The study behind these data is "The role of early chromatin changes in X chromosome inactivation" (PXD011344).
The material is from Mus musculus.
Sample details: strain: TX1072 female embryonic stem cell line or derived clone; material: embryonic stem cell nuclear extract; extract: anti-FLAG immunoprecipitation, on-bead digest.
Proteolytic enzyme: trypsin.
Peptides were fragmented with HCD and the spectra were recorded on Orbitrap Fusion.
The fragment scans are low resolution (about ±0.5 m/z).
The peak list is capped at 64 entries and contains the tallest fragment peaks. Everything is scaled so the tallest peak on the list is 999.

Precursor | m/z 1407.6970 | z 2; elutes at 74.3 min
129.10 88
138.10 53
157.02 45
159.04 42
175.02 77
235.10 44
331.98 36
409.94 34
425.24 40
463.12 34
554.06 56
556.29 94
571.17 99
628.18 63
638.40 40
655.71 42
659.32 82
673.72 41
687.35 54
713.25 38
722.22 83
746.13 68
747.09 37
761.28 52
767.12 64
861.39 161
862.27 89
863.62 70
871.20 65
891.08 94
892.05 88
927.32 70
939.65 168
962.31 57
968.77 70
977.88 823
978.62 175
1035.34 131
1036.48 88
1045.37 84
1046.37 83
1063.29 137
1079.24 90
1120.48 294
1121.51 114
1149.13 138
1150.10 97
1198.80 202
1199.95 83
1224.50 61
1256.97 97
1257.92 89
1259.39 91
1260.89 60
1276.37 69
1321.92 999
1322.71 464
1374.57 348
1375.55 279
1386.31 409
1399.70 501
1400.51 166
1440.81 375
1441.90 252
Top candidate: GDYWHSDTTPVDLEYPLLRPVGQR, secure, 99%
Formula: C127H188N34O39
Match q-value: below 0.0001
Protein: Protein Shroom2 (Shroom2, A2ALU4)
Location: 515-538
Organism: Mus musculus
Observed mass: 2813.379 Da
Peak identities:
175.02: y1
556.29: y5
1198.80: y10
1440.81: y12
927.32: y16²⁺
977.88: y17²⁺
1321.92: y22²⁺
659.32: b5
746.13: b6
861.39: b7
962.31: b8
1063.29: b9
1259.39: b11
1374.57: b12
157.02: y1-H2O
1045.37: b9-H2O
159.04: imm(W)
747.09: b6 13C
862.27: b7 13C
1199.95: y10 13C
1375.55: b12 13C
1441.90: y12 13C